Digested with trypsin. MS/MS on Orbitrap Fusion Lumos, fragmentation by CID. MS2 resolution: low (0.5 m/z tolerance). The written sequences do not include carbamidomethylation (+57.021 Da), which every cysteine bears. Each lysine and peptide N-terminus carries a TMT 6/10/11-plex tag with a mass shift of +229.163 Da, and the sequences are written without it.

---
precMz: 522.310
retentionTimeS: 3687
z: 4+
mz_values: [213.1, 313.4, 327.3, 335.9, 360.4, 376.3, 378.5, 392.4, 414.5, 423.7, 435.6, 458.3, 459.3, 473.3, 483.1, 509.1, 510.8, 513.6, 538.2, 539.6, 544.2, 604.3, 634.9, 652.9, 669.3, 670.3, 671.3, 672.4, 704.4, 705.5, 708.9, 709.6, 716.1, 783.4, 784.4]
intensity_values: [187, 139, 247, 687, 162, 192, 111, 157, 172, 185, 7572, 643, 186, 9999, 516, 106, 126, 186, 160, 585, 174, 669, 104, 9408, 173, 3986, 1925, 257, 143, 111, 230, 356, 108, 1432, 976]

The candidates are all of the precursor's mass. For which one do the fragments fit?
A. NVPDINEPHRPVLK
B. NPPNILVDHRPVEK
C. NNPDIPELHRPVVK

Answer: C
Tally of matched b and y ions: 4 for A, 4 for B and 16 for C.

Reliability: 99%
Fragment ions: 435.6 -> y9(3+), 483.1 -> y6(2+), 539.6 -> y7(2+), 604.3 -> y8(2+), 652.9 -> y9(2+), 670.3 -> b4, 671.3 -> b4 M+1, 783.4 -> b5